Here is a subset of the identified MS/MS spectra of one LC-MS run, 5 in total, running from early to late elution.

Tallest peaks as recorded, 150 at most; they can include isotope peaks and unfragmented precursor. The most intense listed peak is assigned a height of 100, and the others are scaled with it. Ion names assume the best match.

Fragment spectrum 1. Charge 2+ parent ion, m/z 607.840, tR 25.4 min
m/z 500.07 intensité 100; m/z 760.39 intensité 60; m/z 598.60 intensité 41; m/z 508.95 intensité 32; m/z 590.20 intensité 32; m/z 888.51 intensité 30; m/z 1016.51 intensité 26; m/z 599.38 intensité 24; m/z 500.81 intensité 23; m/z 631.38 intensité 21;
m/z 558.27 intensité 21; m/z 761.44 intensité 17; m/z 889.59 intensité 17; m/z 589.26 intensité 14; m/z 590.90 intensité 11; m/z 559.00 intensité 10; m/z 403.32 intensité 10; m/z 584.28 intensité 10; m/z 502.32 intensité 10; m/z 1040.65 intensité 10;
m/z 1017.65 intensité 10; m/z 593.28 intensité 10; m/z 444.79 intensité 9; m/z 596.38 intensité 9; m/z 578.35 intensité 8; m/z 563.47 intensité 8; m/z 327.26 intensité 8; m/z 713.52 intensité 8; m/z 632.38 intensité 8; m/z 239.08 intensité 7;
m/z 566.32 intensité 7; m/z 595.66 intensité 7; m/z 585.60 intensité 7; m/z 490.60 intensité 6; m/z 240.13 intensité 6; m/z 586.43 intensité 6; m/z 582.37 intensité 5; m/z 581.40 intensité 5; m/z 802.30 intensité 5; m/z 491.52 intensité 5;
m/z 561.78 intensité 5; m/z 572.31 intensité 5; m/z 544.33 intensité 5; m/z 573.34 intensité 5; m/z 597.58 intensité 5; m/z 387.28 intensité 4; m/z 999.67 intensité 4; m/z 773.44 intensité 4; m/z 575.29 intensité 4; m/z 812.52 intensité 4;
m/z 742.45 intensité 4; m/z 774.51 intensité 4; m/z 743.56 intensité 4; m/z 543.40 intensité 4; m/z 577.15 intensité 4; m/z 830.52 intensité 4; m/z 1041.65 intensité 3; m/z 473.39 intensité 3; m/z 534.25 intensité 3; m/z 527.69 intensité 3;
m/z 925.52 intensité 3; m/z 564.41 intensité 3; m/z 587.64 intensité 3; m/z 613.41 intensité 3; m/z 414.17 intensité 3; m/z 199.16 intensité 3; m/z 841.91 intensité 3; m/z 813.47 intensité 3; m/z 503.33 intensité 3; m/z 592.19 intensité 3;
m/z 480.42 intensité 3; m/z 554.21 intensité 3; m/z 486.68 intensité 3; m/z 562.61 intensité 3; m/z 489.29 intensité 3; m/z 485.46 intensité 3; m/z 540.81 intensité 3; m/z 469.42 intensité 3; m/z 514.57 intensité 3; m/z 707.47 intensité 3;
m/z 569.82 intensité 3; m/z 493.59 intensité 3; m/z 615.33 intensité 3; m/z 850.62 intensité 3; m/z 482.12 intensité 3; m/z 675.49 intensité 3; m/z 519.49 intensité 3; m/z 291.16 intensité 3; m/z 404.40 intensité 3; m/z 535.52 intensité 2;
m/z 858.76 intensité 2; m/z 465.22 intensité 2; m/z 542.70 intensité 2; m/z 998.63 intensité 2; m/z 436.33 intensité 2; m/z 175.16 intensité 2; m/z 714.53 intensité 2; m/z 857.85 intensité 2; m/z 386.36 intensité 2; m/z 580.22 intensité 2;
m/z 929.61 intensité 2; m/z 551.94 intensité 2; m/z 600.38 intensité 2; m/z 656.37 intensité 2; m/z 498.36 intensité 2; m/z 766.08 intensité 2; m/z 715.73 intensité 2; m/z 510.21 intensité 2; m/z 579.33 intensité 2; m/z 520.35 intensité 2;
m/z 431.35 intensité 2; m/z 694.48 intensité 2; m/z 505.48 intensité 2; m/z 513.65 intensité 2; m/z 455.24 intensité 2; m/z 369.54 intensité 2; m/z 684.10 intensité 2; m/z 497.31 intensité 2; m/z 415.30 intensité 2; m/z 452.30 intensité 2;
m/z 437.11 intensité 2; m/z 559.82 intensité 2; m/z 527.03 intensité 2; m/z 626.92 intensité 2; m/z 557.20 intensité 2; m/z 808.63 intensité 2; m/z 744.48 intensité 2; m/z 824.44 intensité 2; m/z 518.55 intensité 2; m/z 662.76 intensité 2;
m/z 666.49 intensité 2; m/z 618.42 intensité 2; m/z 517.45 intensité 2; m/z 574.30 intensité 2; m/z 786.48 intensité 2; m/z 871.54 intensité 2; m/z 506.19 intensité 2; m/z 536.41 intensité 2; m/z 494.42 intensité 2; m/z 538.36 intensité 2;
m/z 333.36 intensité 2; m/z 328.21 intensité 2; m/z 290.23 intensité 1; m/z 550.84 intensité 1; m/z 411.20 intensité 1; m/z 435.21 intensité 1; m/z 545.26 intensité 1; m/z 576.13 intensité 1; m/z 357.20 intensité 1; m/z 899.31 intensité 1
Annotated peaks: y1 +R at 175.16; y3 +LD at 403.32; y4 +V at 502.32; y5 +E at 631.38; y6 +E at 760.39; y7 +K at 888.51; y7++ at 444.79; y8 +Q at 1016.51; y8++ at 508.95; y9++ +V at 558.27; b2 +VV at 199.16; b3 +Q at 327.26; b5 +KE at 584.28; b7 +EV at 812.52; b8 +L at 925.52; b9 +D at 1040.65; y8-H2O++ at 500.07; b5-H2O at 566.32; p-H2O++ at 598.60; y3 13C at 404.40; y4 13C at 503.33; y5 13C at 632.38; y6 13C at 761.44; y7 13C at 889.59; y8 13C at 1017.65; b9 13C at 1041.65
Proposed sequence: VVQKEEVLDR (99%)
From protein: Ribonuclease Y (rny, Q18BJ3)
Residues: 91-100
Order taken from the database: none

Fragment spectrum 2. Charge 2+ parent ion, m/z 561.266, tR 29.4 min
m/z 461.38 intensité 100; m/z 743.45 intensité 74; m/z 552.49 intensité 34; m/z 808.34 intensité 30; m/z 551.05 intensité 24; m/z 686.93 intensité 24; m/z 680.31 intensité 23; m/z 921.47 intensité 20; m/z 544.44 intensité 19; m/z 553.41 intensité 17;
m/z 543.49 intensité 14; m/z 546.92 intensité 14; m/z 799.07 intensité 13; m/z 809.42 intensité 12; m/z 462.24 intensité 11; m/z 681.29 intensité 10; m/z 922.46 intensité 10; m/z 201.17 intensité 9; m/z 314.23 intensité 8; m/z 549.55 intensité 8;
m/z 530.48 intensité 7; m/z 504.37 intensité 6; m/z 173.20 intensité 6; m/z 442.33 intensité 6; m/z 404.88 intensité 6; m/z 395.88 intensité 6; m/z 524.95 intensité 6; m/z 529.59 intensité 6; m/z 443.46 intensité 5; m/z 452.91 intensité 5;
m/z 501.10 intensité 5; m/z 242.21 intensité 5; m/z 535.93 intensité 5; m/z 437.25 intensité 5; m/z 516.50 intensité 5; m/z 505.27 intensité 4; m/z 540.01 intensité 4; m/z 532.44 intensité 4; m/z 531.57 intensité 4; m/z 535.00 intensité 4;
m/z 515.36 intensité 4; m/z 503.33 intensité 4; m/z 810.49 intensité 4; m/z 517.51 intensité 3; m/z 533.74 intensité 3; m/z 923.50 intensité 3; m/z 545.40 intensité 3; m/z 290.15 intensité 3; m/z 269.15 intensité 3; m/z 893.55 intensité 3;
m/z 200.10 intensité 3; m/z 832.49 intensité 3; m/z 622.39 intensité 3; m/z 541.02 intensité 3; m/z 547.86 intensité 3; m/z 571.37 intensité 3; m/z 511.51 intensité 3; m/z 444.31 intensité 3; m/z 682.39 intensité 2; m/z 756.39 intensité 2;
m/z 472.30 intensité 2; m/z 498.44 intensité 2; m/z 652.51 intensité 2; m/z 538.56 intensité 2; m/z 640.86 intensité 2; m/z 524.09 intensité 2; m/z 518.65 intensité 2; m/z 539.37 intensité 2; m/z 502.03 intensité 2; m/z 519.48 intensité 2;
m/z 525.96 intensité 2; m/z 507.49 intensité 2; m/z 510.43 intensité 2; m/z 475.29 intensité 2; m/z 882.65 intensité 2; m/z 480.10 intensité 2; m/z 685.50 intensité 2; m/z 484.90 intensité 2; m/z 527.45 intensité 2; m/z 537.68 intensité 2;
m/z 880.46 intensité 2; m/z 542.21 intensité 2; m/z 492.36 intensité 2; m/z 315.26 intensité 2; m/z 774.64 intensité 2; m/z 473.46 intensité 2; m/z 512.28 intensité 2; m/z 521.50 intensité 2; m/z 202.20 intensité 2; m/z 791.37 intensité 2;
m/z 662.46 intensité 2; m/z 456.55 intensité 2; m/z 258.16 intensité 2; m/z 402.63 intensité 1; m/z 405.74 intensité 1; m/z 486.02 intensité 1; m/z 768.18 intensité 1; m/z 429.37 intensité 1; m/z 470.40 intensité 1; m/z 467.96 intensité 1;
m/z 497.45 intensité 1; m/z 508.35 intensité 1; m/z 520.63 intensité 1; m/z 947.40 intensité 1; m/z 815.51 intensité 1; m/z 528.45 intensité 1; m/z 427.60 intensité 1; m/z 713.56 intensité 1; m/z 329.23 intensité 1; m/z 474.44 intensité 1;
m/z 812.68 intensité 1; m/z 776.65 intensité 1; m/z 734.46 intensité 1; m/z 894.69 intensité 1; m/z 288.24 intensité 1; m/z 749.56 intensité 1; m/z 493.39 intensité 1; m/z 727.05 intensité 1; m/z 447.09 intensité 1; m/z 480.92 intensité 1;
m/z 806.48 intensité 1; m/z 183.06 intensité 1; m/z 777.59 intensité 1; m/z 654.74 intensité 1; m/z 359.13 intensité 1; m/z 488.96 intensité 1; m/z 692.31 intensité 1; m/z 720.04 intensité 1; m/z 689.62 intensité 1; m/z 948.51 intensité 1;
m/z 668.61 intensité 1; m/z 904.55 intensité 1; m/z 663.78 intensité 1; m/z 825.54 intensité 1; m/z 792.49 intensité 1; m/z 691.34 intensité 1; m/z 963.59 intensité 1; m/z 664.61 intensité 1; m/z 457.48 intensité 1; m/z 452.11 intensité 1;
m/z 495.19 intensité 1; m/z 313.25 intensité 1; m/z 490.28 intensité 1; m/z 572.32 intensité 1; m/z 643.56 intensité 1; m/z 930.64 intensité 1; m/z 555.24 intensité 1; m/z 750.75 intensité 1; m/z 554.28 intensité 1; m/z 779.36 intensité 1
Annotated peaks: y2 +DR at 290.15; y3 +M(ox) at 437.25; y5 +EN at 680.31; y6 +Q at 808.34; y7 +L at 921.47; y7++ at 461.38; b2 +SI at 201.17; b3 +L at 314.23; b4 +Q at 442.33; b5 +E at 571.37; b7 +NM(ox) at 832.49; a2 at 173.20; p-H2O++ at 552.49; b5 13C at 572.32; y5 13C at 681.29; y6 13C at 809.42; y7 13C at 922.46
Proposed sequence: SILQENM(ox)DR (99%)
Order taken from the database: S1-I2, D8-R9

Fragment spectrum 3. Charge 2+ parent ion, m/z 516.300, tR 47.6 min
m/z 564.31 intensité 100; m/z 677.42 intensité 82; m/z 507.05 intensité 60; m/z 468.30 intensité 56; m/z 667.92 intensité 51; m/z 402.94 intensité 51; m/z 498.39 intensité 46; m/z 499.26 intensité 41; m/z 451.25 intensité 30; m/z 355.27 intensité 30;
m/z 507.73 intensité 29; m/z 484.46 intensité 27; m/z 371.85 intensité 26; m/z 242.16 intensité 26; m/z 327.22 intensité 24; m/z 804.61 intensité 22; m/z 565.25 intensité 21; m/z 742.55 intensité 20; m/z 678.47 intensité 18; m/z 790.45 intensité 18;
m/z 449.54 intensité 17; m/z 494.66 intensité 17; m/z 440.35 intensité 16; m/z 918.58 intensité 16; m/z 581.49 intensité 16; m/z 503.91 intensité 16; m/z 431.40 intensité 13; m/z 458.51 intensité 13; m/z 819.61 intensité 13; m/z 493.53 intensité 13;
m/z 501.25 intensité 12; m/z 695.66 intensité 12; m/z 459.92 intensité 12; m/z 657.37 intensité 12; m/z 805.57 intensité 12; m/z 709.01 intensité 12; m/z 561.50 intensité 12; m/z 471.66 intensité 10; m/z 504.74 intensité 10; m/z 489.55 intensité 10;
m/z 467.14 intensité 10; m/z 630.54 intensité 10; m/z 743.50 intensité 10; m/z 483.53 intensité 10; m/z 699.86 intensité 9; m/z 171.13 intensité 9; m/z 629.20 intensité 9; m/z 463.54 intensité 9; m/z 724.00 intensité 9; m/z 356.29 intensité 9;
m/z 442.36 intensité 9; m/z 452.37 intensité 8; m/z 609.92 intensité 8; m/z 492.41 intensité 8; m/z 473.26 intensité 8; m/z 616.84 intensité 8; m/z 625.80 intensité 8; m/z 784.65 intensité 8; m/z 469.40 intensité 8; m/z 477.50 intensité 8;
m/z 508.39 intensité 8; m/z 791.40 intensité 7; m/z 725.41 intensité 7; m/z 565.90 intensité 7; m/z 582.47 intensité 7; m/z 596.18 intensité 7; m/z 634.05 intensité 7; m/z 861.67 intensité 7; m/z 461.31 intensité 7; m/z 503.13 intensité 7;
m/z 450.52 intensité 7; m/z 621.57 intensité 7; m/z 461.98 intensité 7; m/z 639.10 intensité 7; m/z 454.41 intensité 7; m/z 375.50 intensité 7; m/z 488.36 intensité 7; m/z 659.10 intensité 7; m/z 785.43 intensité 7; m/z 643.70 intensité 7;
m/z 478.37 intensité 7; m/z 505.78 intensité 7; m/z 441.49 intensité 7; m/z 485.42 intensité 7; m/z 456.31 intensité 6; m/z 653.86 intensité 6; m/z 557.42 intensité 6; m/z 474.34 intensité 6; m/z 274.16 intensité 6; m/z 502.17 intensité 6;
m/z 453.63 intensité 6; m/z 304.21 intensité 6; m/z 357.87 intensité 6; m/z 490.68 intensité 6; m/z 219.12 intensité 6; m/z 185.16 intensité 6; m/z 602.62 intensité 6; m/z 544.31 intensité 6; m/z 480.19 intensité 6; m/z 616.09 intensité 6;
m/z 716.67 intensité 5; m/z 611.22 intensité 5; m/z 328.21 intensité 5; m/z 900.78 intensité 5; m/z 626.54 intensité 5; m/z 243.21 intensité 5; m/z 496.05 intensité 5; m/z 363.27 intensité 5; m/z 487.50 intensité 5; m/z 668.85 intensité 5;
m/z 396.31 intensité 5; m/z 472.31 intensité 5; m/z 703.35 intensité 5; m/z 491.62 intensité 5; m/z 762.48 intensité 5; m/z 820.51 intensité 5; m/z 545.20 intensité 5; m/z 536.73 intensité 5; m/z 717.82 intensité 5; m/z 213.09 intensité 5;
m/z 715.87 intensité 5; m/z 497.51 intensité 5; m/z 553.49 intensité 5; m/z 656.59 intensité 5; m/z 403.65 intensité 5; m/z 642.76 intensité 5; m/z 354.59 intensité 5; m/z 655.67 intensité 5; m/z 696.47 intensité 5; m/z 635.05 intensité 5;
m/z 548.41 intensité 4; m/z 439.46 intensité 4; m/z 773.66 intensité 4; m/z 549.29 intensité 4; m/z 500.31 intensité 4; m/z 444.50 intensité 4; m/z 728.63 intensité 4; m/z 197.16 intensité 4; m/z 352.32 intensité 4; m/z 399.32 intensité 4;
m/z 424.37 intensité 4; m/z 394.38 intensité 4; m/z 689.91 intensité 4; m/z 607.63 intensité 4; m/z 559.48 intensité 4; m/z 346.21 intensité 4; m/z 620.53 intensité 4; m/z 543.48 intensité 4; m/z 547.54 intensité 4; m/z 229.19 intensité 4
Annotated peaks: y2 +ER at 304.21; y3 +M(ox) at 451.25; y4 +I at 564.31; y5 +I at 677.42; y6 +L at 790.45; y7++ +A at 431.40; y8 +G at 918.58; y8++ at 459.92; b2 +IG at 171.13; b3 +A at 242.16; b4 +L at 355.27; b5 +I at 468.30; b6 +I at 581.49; p-H2O++ at 507.05; b4 13C at 356.29; y3 13C at 452.37; b5 13C at 469.40; y4 13C at 565.25; b6 13C at 582.47; y5 13C at 678.47; y6 13C at 791.40
Proposed sequence: IGALIIM(ox)ER (99%)
From protein: Diadenylate cyclase (ybbP, A0A031WEK5)
Residues: 138-146
Order taken from the database: E8-R9

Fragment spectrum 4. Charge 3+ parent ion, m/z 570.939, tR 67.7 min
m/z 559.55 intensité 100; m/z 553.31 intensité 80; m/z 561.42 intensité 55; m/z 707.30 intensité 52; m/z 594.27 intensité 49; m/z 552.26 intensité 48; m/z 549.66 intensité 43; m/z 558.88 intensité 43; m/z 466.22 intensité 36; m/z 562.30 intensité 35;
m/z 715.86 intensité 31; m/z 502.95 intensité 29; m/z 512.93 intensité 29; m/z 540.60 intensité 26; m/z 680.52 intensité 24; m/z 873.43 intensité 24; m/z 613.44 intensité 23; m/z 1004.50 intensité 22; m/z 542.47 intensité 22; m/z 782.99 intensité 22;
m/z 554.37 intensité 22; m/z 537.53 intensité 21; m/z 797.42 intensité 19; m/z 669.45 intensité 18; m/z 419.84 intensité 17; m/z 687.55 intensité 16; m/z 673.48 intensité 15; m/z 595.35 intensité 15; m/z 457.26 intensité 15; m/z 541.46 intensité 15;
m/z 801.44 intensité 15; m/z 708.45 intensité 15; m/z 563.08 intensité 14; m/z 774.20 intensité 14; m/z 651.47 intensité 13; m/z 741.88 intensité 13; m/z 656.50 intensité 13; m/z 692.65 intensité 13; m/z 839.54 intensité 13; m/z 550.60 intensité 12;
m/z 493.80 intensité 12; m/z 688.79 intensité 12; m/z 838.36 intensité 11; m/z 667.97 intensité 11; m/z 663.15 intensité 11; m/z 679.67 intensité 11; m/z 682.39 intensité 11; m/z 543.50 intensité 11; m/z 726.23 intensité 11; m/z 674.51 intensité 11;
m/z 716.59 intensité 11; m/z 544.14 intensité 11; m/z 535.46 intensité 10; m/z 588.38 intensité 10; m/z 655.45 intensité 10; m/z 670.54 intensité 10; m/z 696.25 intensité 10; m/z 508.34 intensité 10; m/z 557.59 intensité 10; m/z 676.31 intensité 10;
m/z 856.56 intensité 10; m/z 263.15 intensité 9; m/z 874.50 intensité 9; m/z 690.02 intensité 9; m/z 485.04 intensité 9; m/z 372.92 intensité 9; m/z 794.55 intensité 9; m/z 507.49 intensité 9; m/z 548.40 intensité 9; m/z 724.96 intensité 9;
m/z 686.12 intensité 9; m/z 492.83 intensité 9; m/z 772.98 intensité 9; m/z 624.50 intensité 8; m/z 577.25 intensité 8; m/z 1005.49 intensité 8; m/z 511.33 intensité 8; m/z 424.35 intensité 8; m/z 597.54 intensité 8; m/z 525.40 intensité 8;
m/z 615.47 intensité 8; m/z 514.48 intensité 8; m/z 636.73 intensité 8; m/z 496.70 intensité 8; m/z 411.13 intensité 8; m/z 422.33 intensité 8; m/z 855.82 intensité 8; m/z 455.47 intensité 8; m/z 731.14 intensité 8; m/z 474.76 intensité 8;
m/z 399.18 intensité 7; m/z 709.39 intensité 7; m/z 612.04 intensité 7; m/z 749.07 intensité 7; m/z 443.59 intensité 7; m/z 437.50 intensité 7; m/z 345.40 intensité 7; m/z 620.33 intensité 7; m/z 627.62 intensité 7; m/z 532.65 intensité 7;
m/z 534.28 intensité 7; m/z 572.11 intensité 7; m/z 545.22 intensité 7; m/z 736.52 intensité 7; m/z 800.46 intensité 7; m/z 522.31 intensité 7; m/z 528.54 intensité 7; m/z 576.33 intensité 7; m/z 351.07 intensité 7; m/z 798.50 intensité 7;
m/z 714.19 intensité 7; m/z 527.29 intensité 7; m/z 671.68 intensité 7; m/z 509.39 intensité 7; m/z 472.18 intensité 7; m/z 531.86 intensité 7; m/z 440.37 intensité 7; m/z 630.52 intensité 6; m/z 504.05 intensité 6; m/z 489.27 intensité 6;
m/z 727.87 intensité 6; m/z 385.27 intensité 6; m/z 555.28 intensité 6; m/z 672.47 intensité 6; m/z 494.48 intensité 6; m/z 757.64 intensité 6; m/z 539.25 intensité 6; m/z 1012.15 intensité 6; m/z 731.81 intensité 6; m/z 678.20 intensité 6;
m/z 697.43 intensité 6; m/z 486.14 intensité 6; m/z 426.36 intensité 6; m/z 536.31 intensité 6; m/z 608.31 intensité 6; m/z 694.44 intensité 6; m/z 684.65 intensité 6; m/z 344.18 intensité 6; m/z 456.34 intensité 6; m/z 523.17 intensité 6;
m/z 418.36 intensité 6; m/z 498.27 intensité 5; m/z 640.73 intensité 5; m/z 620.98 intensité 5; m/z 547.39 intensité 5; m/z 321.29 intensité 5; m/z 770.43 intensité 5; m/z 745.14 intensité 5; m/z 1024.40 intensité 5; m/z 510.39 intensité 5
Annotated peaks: y4 at 466.22; y5 +Q at 594.27; y6 +L at 707.30; y7 +M at 838.36; y9 +GE at 1024.40; y9++ at 512.93; y12++ +SVV at 655.45; b5 at 489.27; b6 +V at 588.38; b8++ +VG at 372.92; b9 +E at 873.43; b10 +M at 1004.50; b10++ at 502.95; b11++ +L at 559.55; y5-NH3 at 577.25; y10-H2O++ at 553.31; b15++ or y15-H2O++ at 782.99; y5 13C at 595.35; y6 13C at 708.45; b9 13C at 874.50; b10 13C at 1005.49
Proposed sequence: QSVSSVVGEMLQDGM(ox)K (99%)
Order taken from the database: Q1-S4, D13-K16

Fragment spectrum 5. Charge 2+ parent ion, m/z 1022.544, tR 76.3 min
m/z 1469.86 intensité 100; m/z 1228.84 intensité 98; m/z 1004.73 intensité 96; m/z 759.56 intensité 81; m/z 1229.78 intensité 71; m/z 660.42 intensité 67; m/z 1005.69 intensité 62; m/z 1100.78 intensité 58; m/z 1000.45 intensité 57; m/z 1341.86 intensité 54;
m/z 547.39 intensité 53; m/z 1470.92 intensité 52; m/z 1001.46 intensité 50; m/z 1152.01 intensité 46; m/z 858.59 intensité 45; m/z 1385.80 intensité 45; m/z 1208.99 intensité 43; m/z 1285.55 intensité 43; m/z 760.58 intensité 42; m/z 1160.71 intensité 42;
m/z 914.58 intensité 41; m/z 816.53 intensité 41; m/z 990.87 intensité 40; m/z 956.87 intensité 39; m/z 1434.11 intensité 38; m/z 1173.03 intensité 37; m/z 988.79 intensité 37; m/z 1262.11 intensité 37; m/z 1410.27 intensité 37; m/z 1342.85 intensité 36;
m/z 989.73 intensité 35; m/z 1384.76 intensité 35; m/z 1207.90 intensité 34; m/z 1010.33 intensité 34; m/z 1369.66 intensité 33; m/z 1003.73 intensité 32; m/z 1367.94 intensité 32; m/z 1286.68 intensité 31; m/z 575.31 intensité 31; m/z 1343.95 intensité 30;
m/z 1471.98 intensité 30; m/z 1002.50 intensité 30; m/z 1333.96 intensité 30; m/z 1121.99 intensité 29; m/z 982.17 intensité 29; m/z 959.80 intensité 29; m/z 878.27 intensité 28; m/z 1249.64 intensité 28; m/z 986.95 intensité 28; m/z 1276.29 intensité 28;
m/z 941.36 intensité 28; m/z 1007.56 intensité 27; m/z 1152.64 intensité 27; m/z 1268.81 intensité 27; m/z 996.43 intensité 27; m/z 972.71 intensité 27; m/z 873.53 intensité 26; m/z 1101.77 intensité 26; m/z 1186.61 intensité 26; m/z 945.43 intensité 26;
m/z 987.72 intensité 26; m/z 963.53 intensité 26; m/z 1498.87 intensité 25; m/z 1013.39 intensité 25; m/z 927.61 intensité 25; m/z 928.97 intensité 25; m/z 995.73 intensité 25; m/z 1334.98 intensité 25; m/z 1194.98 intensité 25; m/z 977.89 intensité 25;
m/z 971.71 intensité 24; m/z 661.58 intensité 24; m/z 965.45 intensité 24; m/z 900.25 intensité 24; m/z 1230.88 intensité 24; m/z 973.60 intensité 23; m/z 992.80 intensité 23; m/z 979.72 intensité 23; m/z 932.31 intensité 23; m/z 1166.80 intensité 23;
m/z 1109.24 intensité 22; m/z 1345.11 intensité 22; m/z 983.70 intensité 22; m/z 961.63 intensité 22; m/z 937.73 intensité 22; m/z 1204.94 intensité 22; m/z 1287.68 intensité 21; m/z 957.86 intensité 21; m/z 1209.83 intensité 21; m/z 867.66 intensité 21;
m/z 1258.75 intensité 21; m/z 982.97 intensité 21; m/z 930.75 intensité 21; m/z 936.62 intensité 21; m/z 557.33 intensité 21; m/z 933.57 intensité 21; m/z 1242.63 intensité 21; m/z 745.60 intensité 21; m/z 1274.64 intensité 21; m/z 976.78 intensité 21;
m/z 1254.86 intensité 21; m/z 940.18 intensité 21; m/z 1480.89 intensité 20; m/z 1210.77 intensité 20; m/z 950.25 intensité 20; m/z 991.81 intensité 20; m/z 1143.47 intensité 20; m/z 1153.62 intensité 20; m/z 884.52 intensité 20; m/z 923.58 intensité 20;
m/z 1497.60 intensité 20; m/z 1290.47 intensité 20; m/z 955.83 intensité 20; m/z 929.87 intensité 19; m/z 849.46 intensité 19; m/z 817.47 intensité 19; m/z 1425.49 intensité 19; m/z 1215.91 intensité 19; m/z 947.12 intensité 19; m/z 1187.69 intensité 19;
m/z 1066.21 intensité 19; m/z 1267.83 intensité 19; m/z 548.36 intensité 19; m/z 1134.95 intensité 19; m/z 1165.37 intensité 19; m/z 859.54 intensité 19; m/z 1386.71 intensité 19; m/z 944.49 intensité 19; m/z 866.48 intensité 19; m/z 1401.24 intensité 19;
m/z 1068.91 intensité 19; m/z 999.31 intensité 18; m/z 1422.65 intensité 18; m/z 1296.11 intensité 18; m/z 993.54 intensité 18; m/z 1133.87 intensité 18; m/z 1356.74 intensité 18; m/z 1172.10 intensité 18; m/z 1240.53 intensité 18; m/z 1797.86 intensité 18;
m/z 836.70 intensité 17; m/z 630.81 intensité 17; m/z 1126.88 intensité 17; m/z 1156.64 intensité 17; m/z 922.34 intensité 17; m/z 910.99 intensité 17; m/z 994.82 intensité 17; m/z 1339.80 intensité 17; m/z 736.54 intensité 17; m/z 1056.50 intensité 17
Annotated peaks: y5 at 547.39; y6 +L at 660.42; y7 +V at 759.56; y8 +V at 858.59; y9 +L at 971.71; y10 +E at 1100.78; y11 +Q at 1228.84; y12 +I at 1341.86; y13 +Q at 1469.86; b6 at 575.31; b8 +QI at 816.53; b9 +Q at 944.49; b11 +EL at 1186.61; b12 +V at 1285.55; b13 +V at 1384.76; b6-H2O at 557.33; b10-NH3 at 1056.50; y5 13C at 548.36; y6 13C at 661.58; y7 13C at 760.58; b8 13C at 817.47; y8 13C at 859.54; y10 13C at 1101.77; b11 13C at 1187.69; y11 13C at 1229.78; b12 13C at 1286.68; y12 13C at 1342.85; y13 13C at 1470.92
Proposed sequence: DSTDGVQIQELVVLGELTK (99%)
From protein: Phosphomethylpyrimidine synthase (thiC, Q186R0)
Residues: 235-253
Order taken from the database: D1-V6, G15-K19

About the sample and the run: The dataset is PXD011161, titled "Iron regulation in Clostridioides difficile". The biological material was derived from Clostridioides difficile 050-P50-2011. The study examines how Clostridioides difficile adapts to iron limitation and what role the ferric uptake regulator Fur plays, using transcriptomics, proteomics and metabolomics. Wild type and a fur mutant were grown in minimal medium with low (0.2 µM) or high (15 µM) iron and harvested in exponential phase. Conditions of this sample: material: cells (cytoplasmic proteome); genotype: wild type; treatment: low iron; dose: 0.2 µM iron; time: exponential growth phase; medium: Clostridium difficile minimal medium (CDMM). Digest: trypsin. Instrument: LTQ Orbitrap Elite, CID. Fragment tolerance: 0.5 m/z.